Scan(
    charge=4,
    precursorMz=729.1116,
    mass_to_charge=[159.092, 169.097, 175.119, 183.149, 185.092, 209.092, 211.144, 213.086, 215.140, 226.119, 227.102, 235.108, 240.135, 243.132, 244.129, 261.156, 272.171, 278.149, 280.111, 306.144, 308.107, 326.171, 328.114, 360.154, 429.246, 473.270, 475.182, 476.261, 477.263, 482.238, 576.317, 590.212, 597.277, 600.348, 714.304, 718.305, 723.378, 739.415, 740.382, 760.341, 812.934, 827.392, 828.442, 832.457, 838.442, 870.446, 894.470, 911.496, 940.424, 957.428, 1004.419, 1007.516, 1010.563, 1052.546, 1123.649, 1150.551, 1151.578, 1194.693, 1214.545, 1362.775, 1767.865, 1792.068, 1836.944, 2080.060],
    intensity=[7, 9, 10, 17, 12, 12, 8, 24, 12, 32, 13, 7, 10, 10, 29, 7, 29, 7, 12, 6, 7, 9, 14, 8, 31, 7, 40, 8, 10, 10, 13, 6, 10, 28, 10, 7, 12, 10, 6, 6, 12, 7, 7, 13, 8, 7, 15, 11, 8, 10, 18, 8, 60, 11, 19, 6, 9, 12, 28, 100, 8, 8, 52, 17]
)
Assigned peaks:
y3 +GGK	261.16
y5 +PA	429.25
y6 +F	576.32
y7 +F	723.38
y19+++	740.38
y3-NH3	244.13
y15-NH3++	838.44
b15-H2O	1767.87
Putative peptide: QAC(cam)HVVYTDFRPTPLQNYFFPAGGK
Estimated confidence: uncertain, 60%
Measured neutral mass: 2912.417 Da

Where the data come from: The origin of the sample is Verticillium dahliae JR2. Experimental condition: strain: JR2; material: mycelium; medium: simulated xylem medium; time: 2 days; extract: GFP pull-down eluate. Cleaved with trypsin. Mass spectrometer: Q Exactive HF. Charge deconvolution was applied to those fragments whose charge was readable.